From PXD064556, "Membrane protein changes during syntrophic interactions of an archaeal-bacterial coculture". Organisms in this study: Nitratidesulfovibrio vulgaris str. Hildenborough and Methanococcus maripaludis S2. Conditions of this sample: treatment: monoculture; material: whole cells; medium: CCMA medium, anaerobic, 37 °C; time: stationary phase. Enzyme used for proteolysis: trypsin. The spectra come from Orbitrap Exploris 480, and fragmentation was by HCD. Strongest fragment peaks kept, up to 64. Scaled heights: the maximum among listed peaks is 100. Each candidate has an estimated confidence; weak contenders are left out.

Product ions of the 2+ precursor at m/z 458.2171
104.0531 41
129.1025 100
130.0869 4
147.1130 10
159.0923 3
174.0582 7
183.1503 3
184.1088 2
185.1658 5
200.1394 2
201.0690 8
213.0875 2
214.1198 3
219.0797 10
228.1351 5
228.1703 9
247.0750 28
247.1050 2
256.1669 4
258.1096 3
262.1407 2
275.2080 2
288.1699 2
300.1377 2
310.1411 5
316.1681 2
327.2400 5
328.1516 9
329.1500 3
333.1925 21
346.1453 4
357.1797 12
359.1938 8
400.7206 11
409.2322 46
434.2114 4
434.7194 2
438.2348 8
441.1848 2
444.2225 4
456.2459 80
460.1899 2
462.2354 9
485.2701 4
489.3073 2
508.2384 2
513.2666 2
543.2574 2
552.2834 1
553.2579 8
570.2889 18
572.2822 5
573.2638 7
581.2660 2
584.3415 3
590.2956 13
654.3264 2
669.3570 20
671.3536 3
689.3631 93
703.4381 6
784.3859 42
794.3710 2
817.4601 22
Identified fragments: imm M (104.0531) | y1-H2O (129.1025) | y1-NH3 (130.0869) | y1 (147.1130) | a2 (219.0797) | b2 (247.0750) | y2 (262.1407) | int PPD (310.1411) | b3 (346.1453) | y3 (359.1938) | y4-H2O (438.2348) | y4 (456.2459) | b4 (460.1899) | y5-H2O (552.2834) | y5-NH3 (553.2579) | y5 (570.2889) | y6 (669.3570) | y7 (784.3859)
Peptide candidates:
1. MDVNPPDK, confident
PTMs: none
Theoretical neutral mass: 914.4168 Da
Error: +3.1 ppm
Intensity explained: 52%
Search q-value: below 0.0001
Protein: Formate transporter (fdhC, Q6LXP8)
Location: 1-8
Measured neutral mass: 914.420 Da
Probable second peptide in the scan: VKVQEWK (2+, m/z 458.77): b2 (228.1703) | b3 (327.2400) | y2 (333.1925) | y3 (462.2354) | b5 (584.3415) | y4 (590.2956) | y5 (689.3631) | y6 (817.4601)